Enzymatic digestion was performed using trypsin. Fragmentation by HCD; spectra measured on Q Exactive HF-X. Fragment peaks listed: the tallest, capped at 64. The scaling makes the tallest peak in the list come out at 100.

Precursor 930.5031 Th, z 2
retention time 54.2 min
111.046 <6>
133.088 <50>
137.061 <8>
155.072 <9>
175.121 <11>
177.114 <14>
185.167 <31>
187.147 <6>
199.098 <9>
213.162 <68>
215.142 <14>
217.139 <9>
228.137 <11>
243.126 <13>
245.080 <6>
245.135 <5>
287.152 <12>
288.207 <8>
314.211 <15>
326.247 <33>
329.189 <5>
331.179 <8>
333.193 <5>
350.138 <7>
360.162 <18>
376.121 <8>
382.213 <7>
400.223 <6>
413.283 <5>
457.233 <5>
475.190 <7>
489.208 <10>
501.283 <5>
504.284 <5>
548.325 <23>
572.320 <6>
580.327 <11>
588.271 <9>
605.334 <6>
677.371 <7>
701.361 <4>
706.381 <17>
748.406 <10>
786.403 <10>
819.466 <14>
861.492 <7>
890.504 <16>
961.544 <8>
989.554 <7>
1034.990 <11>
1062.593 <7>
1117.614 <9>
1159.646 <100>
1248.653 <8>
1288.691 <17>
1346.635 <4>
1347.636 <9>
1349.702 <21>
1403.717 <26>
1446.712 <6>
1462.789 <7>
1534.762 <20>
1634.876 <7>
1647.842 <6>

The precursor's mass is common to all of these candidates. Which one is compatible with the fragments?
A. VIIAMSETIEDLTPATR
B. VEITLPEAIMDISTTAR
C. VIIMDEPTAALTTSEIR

Best fit: C
Matching b and y ions: 5 for A, 1 for B and 19 for C.

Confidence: secure
Ions assigned: y1 = 175.121, a2 = 185.167, b2 = 213.162, internal IM-CO = 217.139, internal DE = 245.080, internal IM = 245.135, y2 = 288.207, b3 = 326.247, internal IMD = 360.162, internal MDE = 376.121, y3-NH3 = 400.223, internal IMDE = 489.208, y4 = 504.284, b5 = 572.320, y11++ = 580.327, y5 = 605.334, b6 = 701.361, y6 = 706.381, y7 = 819.466, y8 = 890.504, y9 = 961.544, y10 = 1062.593, y11 = 1159.646, y12 = 1288.691, y13 = 1403.717, y14 = 1534.762, y15 = 1647.842
Probably co-isolated: TLVVVDEDNENAILSAR (2+, m/z 929.50): b2 = 215.142, b3 = 314.211, y3 = 333.193, b4 = 413.283, y12 = 1346.635